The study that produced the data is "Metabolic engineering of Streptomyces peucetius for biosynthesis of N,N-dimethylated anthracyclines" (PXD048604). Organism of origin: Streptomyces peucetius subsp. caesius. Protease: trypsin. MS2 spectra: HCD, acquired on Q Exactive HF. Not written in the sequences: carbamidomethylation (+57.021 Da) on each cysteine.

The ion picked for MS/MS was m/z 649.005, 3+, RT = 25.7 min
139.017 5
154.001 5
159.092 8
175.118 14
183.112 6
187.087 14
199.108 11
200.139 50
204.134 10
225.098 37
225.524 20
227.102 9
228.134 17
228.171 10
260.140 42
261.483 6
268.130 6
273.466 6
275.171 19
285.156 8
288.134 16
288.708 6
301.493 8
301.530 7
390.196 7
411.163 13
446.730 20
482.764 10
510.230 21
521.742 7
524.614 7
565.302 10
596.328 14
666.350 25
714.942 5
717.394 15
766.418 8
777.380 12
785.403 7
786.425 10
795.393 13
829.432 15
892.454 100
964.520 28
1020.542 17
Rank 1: TWSHGEVKKPETINYR [0.99]
Modified residues: none
Molecular formula: C87H133N25O26
Monoisotopic mass: 1943.9854 Da
Explained intensity: 64%
Bond coverage: 8 of 15
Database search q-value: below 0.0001
Neutral mass: 1943.993 Da
Residues whose order the peaks leave open: T1-W2, S3-H4, G5-K8, I13-Y15
Ion assignments: 175.118 y1 | 565.302 y4 | 666.350 y5 | 795.393 y6 | 892.454 y7 | 446.730 y7^2 | 1020.542 y8 | 717.394 y12^2 | 829.432 y14^2 | 288.134 b2 | 777.380 y6-H2O | 260.140 a2 | 199.108 int(PE-CO) | 200.139 int(IN-CO) | 225.098 int(SH) | 227.102 int(PE) | 228.134 int(IN) | 228.171 int(VK) | 411.163 int(SHGE) | 159.092 imm. W